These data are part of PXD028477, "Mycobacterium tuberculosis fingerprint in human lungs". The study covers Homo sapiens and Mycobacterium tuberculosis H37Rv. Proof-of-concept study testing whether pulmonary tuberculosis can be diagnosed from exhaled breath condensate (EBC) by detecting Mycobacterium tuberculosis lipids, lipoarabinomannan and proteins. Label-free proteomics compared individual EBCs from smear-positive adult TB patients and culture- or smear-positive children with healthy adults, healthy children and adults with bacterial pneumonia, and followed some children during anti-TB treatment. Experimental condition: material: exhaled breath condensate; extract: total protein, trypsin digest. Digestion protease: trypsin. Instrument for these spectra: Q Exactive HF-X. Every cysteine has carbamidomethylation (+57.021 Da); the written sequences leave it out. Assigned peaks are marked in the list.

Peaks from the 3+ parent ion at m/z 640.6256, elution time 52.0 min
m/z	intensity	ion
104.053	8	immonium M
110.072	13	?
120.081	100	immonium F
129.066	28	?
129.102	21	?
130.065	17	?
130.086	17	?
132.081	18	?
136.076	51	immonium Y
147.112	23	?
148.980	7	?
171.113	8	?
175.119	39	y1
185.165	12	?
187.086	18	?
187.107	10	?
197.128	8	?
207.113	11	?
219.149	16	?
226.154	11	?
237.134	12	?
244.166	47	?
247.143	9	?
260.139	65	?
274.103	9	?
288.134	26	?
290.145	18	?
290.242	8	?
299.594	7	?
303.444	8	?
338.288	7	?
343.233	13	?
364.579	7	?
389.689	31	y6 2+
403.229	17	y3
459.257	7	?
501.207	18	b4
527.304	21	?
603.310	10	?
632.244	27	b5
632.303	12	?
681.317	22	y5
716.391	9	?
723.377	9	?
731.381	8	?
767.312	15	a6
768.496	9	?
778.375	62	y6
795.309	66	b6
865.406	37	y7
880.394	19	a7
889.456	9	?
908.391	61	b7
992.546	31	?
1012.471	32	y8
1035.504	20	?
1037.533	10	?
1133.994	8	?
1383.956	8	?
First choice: RNDDMYLFSPYDVER
Estimated probability: 99%
Chemical formula: C84H122N22O28S | Error: +1.6 ppm | Share of listed intensity explained: 48% | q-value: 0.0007 | Protein: Ribonucleoside-diphosphate reductase subunit alpha (nrdE, P9WH75) | Species: Mycobacterium tuberculosis | Neutral mass: 1918.855 Da | Order taken from the database: R1-D4, Y11-D12, V13-E14